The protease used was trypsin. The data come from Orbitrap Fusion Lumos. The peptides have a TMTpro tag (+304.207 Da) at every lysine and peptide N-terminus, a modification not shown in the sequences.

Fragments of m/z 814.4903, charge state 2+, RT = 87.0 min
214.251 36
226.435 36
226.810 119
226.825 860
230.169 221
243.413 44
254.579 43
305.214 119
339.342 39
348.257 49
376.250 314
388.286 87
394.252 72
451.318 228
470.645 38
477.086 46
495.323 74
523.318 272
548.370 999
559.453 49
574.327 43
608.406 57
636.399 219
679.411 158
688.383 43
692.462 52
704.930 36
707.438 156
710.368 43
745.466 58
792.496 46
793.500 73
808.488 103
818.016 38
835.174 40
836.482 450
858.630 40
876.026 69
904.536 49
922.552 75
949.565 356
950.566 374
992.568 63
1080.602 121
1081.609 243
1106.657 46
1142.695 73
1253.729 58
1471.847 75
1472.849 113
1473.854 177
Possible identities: {"AFIAELMPK": "high, 99%"}
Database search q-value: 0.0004
Order not fixed by the main ion series: none
Identified fragments:
451.318,y1
548.370,y2
679.411,y3
792.496,y4
992.568,y6
376.250,b1
523.318,b2
636.399,b3
707.438,b4
836.482,b5
949.565,b6
1080.602,b7
348.257,a1
495.323,a2
608.406,a3
808.488,a5
305.214,intact tag
950.566,b6 iso1